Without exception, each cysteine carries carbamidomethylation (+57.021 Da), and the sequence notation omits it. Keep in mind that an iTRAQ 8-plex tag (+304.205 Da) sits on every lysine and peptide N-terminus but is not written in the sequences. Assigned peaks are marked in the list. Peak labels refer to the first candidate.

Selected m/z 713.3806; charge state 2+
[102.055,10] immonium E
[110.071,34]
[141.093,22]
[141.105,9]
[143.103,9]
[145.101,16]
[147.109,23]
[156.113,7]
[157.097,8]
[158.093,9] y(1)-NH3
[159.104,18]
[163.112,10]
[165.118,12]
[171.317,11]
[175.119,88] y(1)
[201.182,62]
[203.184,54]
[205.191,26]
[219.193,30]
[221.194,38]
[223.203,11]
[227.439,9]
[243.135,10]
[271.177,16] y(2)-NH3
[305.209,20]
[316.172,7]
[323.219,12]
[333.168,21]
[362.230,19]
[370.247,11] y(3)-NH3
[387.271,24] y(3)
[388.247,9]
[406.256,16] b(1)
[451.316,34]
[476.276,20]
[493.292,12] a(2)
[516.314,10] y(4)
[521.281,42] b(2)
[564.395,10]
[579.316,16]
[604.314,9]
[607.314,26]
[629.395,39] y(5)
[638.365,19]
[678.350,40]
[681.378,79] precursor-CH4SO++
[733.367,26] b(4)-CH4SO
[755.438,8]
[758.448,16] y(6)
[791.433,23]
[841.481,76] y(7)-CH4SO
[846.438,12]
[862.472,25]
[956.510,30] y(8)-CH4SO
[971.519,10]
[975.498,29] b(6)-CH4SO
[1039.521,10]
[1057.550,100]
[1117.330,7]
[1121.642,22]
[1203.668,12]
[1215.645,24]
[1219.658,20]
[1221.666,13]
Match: TDM(ox)ELEVLR (confidence 0.99)
Theoretical neutral mass: 1424.7488 Da; Error: -1.5 ppm; Explained intensity: 36%; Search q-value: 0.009; Neutral mass: 1424.747 Da

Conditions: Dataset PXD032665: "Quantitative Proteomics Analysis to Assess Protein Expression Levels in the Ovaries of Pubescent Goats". The analysed material came from Capra hircus. The proteins had been digested by trypsin. Acquisition instrument: Q Exactive HF.